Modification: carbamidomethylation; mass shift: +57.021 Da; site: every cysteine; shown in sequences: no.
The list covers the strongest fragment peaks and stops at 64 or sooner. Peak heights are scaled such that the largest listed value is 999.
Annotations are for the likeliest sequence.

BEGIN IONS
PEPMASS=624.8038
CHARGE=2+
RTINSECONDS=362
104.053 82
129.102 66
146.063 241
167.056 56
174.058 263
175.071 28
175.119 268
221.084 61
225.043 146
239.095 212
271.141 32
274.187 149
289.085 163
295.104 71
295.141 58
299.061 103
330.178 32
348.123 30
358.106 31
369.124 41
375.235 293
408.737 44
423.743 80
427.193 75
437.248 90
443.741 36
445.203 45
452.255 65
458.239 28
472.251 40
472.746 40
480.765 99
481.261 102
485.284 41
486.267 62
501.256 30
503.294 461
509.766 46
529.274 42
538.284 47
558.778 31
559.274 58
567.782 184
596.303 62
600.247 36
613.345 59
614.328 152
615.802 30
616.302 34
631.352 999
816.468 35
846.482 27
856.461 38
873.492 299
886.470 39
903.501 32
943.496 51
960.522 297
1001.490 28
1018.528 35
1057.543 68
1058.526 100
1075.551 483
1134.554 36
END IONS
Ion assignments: 175.119: y1 +R, 274.187: y2 +V, 375.235: y3 +T, 503.294: y4 +Q, 631.352: y5 +Q, 873.492: y6 +K(+114.04), 437.248: y6^2, 960.522: y7 +S, 480.765: y7^2, 1075.551: y8 +D, 174.058: b1 +(+42.01)-M, 289.085: b2 +D, 485.284: y4-18, 486.267: y4-17, 613.345: y5-18, 614.328: y5-17, 856.461: y6-17, 943.496: y7-17, 472.251: y7-17^2, 1057.543: y8-18, 1058.526: y8-17, 529.274: y8-18^2, 358.106: b3-18, 600.247: b4-18, 146.063: a1, 348.123: a3, 615.802: prec-18^2, 330.178: int. SK(+114.04), 427.193: int. DSK(+114.04)-18, 445.203: int. DSK(+114.04), 458.239: int. SK(+114.04)Q, 104.053: Imm-M, 616.302: prec-18^2 M+1
Interpretation: (+42.01)-MDSK(+114.04)QQTVR [99%]
Modified residues: acetylation on the N-terminus and a diglycine remnant of ubiquitin on K4 | Explained intensity: 73% | Bond coverage: 8 of 8 | Organism: Mus musculus | Residues the ladder does not order: none

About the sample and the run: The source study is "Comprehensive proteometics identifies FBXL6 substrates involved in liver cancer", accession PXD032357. Source species: Mus musculus. Recorded for this sample: material: liver tissue; health: normal tissue. Enzymatic digestion was performed using trypsin. Instrument: Orbitrap Fusion (fragmentation by HCD).